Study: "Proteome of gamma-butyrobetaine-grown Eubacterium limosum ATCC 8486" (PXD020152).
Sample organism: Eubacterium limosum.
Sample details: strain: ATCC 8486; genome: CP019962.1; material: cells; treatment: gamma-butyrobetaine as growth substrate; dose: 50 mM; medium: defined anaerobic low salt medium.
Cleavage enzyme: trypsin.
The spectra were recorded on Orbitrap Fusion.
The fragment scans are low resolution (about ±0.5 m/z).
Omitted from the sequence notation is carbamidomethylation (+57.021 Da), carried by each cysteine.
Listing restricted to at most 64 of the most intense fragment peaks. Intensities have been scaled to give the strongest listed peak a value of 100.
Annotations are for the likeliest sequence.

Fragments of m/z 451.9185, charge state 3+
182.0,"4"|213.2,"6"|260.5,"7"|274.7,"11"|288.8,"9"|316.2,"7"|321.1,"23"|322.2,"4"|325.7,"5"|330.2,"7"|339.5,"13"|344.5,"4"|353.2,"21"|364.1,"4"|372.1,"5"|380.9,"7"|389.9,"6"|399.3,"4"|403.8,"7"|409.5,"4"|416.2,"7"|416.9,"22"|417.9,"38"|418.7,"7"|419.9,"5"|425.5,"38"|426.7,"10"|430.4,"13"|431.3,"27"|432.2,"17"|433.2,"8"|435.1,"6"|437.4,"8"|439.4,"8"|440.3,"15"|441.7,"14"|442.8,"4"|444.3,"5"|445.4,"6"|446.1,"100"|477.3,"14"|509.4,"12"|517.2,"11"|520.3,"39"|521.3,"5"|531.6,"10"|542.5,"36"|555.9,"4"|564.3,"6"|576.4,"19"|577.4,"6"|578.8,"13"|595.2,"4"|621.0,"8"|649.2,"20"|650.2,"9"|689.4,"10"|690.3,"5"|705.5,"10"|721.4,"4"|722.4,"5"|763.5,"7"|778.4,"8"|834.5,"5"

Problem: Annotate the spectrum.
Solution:
  321.1 y3 +SSK
  520.3 y5 +AQ
  649.2 y6 +E
  778.4 y7 +E
  389.9 y7²⁺
  439.4 y8²⁺ +V
  564.3 y10²⁺ +HL
  621.0 y11²⁺ +I
  364.1 b3 +IIH
  477.3 b4 +L
  576.4 b5 +V
  288.8 b5²⁺
  705.5 b6 +E
  353.2 b6²⁺
  834.5 b7 +E
  417.9 b7²⁺
  517.2 b9²⁺ +AQ
  446.1 precursor-H2O³⁺
  521.3 y5 13C
  577.4 b5 13C
  650.2 y6 13C

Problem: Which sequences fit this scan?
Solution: IIHLVEEAQSSK (prob. 99%)

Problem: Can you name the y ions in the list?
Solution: y3, y5, y6, y7, y8, y10 and y11.

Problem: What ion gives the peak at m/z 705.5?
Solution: The ion b6 accounts for m/z 705.5: the first 6 residues (IIHLVE), charge 1+.